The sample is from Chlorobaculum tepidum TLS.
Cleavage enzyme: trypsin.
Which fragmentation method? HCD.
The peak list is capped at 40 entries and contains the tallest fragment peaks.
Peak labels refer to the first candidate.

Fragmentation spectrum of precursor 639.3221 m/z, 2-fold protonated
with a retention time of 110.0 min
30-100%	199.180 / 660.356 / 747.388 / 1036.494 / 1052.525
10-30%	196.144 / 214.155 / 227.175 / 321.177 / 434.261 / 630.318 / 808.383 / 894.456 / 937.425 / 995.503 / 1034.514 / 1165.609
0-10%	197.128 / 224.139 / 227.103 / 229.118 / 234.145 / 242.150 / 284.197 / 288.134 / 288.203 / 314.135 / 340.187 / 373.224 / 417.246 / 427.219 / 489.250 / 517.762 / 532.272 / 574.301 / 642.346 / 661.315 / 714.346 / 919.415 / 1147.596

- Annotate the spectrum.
  214.16,a2
224.14,b2-H2O
242.15,b2
288.20,y2
417.25,y3
532.27,y4
630.32,prec-H2O^2+
661.32,y5
808.38,y6
919.42,y7-H2O
937.43,y7
1036.49,y8

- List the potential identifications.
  {"QIVEFEDELR": "high, 99%"}
Likely co-fragmented peptide: ILGTFSPELSSK [z=2] - b2 227.18, y2 234.15, b3 284.20, y3 321.18, y4 434.26, y6 660.36, y7 747.39, y8 894.46, y9 995.50, y10 1052.53, y11 1165.61